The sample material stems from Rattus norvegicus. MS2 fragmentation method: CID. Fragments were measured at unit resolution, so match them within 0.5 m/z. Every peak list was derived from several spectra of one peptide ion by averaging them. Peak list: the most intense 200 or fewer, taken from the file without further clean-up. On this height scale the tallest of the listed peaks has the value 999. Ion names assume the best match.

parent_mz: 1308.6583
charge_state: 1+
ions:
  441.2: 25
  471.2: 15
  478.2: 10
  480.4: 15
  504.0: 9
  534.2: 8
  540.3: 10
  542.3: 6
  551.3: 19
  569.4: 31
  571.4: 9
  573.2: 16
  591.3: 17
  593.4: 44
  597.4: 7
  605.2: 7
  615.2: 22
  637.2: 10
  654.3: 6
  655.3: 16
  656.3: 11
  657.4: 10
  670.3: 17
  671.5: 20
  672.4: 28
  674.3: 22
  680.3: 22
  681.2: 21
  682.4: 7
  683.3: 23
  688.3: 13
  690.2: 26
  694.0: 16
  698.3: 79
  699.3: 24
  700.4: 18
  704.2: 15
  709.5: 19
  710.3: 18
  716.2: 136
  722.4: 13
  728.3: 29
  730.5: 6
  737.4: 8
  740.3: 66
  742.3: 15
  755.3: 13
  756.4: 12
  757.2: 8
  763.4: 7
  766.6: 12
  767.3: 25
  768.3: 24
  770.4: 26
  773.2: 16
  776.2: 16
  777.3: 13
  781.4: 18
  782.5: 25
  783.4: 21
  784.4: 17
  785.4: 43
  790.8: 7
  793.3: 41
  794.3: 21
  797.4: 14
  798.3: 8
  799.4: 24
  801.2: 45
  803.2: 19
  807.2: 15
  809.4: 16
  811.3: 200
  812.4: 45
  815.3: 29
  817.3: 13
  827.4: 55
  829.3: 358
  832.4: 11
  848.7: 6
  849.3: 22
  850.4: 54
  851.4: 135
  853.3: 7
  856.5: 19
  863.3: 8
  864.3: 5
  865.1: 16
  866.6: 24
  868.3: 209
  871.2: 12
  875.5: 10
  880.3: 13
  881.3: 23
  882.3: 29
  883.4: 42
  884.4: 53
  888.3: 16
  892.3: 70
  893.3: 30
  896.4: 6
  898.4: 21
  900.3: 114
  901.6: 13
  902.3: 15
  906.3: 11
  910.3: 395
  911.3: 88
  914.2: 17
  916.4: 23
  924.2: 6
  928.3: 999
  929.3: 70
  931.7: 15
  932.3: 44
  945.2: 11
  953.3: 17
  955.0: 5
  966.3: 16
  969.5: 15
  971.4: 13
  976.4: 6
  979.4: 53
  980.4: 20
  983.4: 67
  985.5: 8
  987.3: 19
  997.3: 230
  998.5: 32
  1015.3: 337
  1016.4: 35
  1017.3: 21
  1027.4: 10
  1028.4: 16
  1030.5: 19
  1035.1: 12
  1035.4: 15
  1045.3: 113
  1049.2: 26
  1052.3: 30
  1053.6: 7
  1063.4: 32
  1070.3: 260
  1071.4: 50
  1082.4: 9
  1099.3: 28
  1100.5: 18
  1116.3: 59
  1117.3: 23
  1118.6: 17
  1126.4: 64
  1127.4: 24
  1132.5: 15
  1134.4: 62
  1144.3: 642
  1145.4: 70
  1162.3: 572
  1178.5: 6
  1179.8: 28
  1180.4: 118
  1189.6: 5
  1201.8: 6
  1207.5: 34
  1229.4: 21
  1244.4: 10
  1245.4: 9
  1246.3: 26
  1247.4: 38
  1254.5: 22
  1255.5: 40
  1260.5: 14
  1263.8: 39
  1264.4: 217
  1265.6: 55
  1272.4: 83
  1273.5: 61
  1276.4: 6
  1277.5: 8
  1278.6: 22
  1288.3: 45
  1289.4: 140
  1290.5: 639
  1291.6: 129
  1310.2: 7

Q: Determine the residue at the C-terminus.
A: The residue is lysine (K).

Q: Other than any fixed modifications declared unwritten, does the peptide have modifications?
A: No, nothing to report.

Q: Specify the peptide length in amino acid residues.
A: The peptide has 11 residues.

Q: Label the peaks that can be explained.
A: 716.2 is b6; 811.3 is b7-18; 812.4 is b7-18+i; 829.3 is b7; 851.4 is y7-17; 868.3 is y7; 900.3 is a8; 910.3 is b8-18; 911.3 is b8-18+i; 928.3 is b8; 929.3 is b8+i; 997.3 is b9-18; 1015.3 is b9; 1016.4 is b9+i; 1070.3 is y9; 1071.4 is y9+i; 1144.3 is b10-18; 1145.4 is b10-18+i; 1162.3 is b10; 1290.5 is p-18

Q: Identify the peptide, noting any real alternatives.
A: THSDQFLVSFK
Probability: 99%

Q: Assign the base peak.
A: Assignment for m/z 928.3: b8, i.e. the first 8 residues (THSDQFLV), charge 1+.